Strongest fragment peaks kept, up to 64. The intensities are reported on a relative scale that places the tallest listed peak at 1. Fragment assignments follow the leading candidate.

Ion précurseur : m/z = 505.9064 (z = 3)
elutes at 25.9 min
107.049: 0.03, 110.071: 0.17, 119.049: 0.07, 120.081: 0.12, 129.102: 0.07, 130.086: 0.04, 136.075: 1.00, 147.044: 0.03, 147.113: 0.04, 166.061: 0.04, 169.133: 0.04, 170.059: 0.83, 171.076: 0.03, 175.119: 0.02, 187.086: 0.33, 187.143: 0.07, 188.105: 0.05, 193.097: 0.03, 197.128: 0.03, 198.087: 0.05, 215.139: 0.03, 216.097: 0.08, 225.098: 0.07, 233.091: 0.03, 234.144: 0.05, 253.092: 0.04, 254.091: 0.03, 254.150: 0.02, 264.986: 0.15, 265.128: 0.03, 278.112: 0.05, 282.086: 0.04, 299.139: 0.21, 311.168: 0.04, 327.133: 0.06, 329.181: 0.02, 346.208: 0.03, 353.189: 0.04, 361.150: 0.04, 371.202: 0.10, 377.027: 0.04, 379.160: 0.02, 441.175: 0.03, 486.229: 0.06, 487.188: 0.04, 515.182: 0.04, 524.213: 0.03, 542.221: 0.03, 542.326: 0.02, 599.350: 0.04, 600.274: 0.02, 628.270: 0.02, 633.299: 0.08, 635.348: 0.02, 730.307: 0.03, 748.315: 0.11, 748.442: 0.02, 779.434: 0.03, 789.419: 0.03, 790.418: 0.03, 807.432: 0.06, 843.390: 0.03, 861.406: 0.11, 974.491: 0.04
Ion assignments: {"immonium H": 110.07, "immonium F": 120.08, "y1-H2O": 129.10, "y1-NH3": 130.09, "immonium Y": 136.08, "y1": 147.11, "internal TL-CO": 187.14, "internal TL-H2O": 197.13, "internal NT-H2O": 198.09, "internal TL": 215.14, "internal NT": 216.10, "internal HS": 225.10, "y2": 234.14, "internal DH": 253.09, "internal YN": 278.11, "a2": 299.14, "internal NTL-H2O": 311.17, "b2": 327.13, "internal NTL": 329.18, "y3-H2O": 353.19, "internal YNT-H2O": 361.15, "y3": 371.20, "internal YNT": 379.16, "b3": 441.18, "y4": 486.23, "internal FDHS": 487.19, "internal DFDH": 515.18, "b4-H2O": 524.21, "b4": 542.22, "y5": 633.30, "y6-H2O": 730.31, "y7-H2O": 843.39, "y7": 861.41, "y8": 974.49}
Proposed peptide: YYNTLLDFDHSK
Posterior probability: 99%
Modifications: none
Elemental formula: C70H98N16O22
Backbone bonds with an ion: 9 of 11
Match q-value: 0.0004
From protein: SCF-associated factor 1 (SAF1, P38352)
Species: Saccharomyces cerevisiae
Measured neutral mass: 1514.697 Da
Order not fixed by the main ion series: L6-D7

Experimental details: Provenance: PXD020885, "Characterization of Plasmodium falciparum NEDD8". The sample material stems from Saccharomyces cerevisiae. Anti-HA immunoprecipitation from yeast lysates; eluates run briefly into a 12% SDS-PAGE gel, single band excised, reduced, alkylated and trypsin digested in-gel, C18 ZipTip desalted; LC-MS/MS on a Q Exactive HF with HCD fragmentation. Recorded for this sample: strain: BY4741; material: anti-HA immunoprecipitate of cell lysate; genotype: rub1 deletion expressing HA-tagged yeast Rub1; treatment: anti-HA immunoprecipitation; medium: YPD; extract: in-gel tryptic digest. For digestion, trypsin was used. For these measurements the instrument was Q Exactive HF and fragmentation was done by HCD.